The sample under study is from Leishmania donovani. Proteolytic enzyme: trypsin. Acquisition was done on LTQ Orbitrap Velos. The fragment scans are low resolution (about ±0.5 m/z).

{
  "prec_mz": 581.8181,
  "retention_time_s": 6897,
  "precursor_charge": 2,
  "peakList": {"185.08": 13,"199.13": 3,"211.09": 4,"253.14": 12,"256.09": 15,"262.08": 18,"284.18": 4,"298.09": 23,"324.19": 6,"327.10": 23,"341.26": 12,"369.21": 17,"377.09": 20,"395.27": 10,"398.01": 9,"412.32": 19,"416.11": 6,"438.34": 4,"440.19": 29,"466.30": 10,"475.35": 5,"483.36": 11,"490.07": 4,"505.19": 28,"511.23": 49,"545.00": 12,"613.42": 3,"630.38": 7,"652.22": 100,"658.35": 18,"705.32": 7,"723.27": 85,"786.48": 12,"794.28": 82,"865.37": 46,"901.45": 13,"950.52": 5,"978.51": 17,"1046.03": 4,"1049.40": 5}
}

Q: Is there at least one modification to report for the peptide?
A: No, none.

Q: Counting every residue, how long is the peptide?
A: 11 residues long.

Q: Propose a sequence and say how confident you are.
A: LALAAAFQDSR (confidence 99%)

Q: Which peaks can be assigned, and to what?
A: 262.08 (y2), 377.09 (y3), 505.19 (y4), 652.22 (y5), 327.10 (y5^2), 723.27 (y6), 794.28 (y7), 865.37 (y8), 978.51 (y9), 1049.40 (y10), 185.08 (b2), 298.09 (b3), 369.21 (b4), 440.19 (b5), 511.23 (b6), 658.35 (b7), 786.48 (b8), 901.45 (b9), 705.32 (y6-18), 341.26 (a4), 630.38 (a7)

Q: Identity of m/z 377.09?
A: At m/z 377.09: y3, corresponding to the last 3 residues (DSR), charge 1+.

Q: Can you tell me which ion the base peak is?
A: Identity of m/z 652.22: y5 - the last 5 residues (FQDSR), charge 1+.

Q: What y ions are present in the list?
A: y2, y3, y4, y5, y6, y7, y8, y9 and y10.

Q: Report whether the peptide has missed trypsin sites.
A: No.